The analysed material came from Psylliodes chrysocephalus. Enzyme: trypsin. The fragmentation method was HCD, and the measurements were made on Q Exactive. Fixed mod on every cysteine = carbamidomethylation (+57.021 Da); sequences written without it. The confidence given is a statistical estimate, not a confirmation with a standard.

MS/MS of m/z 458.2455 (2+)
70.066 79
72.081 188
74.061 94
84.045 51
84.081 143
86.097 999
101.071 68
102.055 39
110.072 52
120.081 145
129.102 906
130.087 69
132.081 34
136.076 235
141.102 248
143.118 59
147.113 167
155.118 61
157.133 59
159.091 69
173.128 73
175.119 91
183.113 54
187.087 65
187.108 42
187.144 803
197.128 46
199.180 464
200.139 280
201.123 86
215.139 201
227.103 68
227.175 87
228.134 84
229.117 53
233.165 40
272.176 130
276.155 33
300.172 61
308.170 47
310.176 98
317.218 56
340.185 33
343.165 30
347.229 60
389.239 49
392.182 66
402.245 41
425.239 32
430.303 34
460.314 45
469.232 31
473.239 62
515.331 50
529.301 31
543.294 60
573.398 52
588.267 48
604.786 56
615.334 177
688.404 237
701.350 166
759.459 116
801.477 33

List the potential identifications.
TLLDYYK
ID confidence: 99%

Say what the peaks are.
a1 at 74.061 | imm(K-17) at 84.081 | imm(L/I) at 86.097 | y1-18 at 129.102 | y1-17 at 130.087 | imm(Y) at 136.076 | y1 at 147.113 | a2 at 187.144 | b2-18 at 197.128 | b2 at 215.139 | y2 at 310.176 | int(LDY) at 392.182 | b4-18 at 425.239 | y3 at 473.239 | y4 at 588.267 | y5 at 701.350